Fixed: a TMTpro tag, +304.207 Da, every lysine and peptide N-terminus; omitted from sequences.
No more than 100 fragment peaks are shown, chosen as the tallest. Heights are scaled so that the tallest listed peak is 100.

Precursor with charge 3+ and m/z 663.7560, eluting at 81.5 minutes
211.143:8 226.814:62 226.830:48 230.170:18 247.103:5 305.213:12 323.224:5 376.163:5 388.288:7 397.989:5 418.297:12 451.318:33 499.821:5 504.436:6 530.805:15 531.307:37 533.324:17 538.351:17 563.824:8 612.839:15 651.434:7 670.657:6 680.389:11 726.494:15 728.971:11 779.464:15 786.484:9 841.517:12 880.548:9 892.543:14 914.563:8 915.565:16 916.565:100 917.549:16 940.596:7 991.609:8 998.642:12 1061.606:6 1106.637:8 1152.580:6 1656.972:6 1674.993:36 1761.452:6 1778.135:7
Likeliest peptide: LDFVLVDKK - 0.99
Elemental formula: C75[13C]21H160N14[15N]6O23
Error: -1.5 ppm
Cleavages seen: 8 of 8
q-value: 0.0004
Source protein: L,D-TPase catalytic domain-containing protein (Bd1763, Q6MM78)
Location: 70-78
Taxon: Bdellovibrio bacteriovorus
Interpreted peaks:
m/z 305.213: cleaved tag
m/z 418.297: b1
m/z 451.318: y1
m/z 499.821: y3(2+)
m/z 533.324: b2
m/z 680.389: b3
m/z 728.971: y7(2+)
m/z 779.464: b4
m/z 786.484: y8(2+)
m/z 892.543: b5
m/z 991.609: b6
m/z 998.642: y3
m/z 1106.637: b7

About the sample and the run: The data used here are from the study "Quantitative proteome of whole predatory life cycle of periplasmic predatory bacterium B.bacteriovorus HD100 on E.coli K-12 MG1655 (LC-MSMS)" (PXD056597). Source organism: Bdellovibrio bacteriovorus HD100. The digest was prepared with trypsin. These spectra were measured on Orbitrap Fusion Lumos.